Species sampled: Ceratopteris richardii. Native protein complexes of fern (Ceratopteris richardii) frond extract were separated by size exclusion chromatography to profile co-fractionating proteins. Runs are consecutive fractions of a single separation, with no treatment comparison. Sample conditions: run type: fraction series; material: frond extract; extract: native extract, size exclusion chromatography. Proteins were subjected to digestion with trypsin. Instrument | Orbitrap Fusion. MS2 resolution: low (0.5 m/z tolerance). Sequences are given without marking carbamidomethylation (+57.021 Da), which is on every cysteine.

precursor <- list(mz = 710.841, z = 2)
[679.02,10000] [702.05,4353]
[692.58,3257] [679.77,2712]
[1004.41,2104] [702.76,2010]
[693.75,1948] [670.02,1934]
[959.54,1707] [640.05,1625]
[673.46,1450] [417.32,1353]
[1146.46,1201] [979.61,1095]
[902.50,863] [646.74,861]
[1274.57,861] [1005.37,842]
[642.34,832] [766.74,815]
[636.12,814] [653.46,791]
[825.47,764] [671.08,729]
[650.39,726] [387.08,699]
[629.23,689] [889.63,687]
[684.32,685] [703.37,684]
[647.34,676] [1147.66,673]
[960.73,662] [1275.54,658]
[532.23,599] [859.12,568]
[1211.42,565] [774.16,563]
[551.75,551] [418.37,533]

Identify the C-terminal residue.
Lysine, symbol K.

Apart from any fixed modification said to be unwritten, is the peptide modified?
Yes - oxidation on M5.

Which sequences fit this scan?
ERIEM(+15.99)VDDAAQK [almost certain, 99%]

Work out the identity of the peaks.
417.32  y4
418.37  y4 iso1
532.23  y5
629.23  y6-H2O
646.74  y11++
702.05  p-H2O++
702.76  p-NH3++
889.63  b7
1004.41  b8
1005.37  b8 iso1
1146.46  b10
1147.66  b10 iso1
1274.57  b11
1275.54  b11 iso1

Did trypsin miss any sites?
1 missed, following R2.

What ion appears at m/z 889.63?
The peak at m/z 889.63 belongs to b7, i.e. the first 7 residues (ERIEMVD), charge 1+.